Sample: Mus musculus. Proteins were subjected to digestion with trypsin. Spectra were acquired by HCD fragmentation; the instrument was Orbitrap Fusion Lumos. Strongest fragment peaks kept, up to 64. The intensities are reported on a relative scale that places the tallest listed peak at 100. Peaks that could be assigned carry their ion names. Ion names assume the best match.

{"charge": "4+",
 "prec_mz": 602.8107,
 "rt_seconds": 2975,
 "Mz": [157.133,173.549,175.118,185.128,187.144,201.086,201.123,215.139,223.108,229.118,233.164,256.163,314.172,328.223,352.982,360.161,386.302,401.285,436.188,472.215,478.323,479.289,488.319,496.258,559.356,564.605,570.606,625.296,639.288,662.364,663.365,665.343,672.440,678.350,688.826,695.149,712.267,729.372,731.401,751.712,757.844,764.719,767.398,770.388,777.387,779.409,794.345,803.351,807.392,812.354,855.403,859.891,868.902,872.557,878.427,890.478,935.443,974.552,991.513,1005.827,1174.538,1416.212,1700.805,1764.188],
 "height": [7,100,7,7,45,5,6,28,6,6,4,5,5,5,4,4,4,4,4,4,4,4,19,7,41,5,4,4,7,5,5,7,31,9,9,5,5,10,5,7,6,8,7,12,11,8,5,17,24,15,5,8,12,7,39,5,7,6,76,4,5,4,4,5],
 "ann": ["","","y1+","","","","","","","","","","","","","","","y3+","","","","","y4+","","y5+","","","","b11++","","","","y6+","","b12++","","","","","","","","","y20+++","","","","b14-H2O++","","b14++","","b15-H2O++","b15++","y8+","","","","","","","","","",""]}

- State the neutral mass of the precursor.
  2407.214 Da; that is (m/z − 1.00728) times 4.

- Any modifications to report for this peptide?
  Yes (carbamidomethylation on C13).

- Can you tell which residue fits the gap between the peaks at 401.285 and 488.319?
  Gap of 87.034 observed, consistent with residue mass 87.032 for serine (S).

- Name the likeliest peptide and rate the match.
  VGTTEKEHEEHVC[Carbamidomethyl]SILASLLR 99%
Another precursor seems to contribute: TILAETEGMLK (2+, m/z 603.33): b2+ 215.14, b3+ 328.22, y6+ 678.35, y7+ 807.39, y8+ 878.43, y9+ 991.51